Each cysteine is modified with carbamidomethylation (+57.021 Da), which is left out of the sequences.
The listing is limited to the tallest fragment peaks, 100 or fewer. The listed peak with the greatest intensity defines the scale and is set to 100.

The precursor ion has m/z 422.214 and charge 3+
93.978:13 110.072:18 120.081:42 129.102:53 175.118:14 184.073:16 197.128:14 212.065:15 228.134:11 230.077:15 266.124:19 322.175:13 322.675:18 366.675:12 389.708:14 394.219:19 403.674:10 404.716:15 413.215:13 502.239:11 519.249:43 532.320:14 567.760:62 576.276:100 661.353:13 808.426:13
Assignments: 576.276 = y(9)++, 567.760 = y(9)-NH3++, 129.102 = y(1)-H2O, 519.249 = y(8)++, 120.081 = imm F, 322.675 = y(5)-NH3++, 404.716 = y(6)++, 230.077 = internal ND, 532.320 = y(4), 808.426 = y(6), 661.353 = y(5), 322.175 = y(5)-H2O++, 228.134 = b(2)
First choice: LNNDFEQTRK
Est. probability: 99%
Alternatives: none
Formula: C53H85N17O19
Theoretical neutral mass: 1263.6208 Da
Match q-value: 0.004
Protein: Uncharacterized protein (PSYICH_LOCUS3281, A0A9P0CEZ3)
Species: Psylliodes chrysocephalus
Precursor neutral mass: 1263.620 Da
Stretches of unproven order: N3-D4, Q7-K10

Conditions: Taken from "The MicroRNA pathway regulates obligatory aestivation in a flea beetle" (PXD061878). Biological source: Psylliodes chrysocephalus. Experimental condition: material: whole body, adult females (pool of 4). Proteolysis: trypsin. Acquired on Q Exactive with HCD.